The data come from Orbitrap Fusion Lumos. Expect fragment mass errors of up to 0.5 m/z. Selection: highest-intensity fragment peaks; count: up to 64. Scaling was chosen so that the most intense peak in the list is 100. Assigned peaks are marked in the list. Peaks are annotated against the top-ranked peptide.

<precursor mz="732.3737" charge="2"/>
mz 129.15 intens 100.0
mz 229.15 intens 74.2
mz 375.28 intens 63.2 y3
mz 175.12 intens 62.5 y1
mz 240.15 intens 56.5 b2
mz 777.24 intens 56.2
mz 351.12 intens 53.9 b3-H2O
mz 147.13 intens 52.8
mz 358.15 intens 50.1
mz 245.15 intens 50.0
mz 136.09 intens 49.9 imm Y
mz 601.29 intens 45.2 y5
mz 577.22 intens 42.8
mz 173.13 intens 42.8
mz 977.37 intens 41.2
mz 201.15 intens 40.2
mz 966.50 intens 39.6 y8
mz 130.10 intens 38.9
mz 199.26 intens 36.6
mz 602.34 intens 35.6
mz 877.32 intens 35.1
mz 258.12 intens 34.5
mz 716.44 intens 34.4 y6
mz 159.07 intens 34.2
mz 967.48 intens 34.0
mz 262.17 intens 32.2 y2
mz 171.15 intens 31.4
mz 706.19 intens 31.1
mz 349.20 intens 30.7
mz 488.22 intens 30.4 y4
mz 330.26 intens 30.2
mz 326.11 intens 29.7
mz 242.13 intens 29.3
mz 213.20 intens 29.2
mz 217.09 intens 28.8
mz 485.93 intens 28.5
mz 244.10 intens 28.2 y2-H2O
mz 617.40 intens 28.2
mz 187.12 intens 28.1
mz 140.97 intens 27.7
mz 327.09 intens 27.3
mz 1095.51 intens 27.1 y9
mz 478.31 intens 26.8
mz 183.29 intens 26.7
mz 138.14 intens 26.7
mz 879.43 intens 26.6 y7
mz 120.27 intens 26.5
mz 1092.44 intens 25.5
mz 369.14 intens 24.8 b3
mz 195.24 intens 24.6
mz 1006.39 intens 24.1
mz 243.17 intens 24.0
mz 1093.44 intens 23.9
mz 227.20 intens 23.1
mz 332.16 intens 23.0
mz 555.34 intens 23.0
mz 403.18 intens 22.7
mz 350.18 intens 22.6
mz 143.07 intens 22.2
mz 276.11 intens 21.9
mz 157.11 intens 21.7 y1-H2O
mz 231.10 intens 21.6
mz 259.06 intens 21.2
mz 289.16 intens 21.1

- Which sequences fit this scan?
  {"[-18.0106]-EKEESYDLILSR": "almost certain, 99%"}

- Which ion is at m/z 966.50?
  The signal at m/z 966.50 is annotated y8: the last 8 residues (SYDLILSR), charge 1+.

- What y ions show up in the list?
  y1, y2, y3, y4, y5, y6, y7, y8 and y9.

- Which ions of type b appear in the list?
  b2 and b3.